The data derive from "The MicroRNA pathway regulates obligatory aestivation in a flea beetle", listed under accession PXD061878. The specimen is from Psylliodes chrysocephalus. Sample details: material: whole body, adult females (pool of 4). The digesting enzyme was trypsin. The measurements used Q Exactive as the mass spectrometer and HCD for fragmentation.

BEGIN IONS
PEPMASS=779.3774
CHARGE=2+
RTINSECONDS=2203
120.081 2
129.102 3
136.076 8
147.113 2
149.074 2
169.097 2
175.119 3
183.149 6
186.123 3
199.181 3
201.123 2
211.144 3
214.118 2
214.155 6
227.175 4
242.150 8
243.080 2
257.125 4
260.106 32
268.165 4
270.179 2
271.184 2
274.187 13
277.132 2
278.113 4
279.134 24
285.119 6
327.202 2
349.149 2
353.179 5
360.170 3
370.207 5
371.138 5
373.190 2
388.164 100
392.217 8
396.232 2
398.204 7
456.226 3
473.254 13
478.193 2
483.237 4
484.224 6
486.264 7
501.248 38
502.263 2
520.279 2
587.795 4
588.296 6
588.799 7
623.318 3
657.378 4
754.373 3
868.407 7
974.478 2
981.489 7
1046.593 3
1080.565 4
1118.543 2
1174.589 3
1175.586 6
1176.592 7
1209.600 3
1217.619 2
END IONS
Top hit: GGYAEVLNMHPDVR
Probability: 0.99
Mods: none
Formula: C67H104N20O21S
Precursor mass error: -0.2 ppm
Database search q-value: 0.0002
Source protein: alanine transaminase (PSYICH_LOCUS15622, A0A9P0GGT7)
Residues: 353-366
Order not shown by the fragments: G1-Y3, P11-D12
Annotated peaks:
m/z 260.106: b3-H2O
m/z 274.187: y2
m/z 136.076: immonium Y
m/z 486.264: y4
m/z 981.489: y8
m/z 868.407: y7
m/z 278.113: b3
m/z 1080.565: y9
m/z 175.119: y1
m/z 623.318: y5
m/z 754.373: y6
m/z 1209.600: y10
m/z 478.193: b5
m/z 349.149: b4
m/z 327.202: VLN internal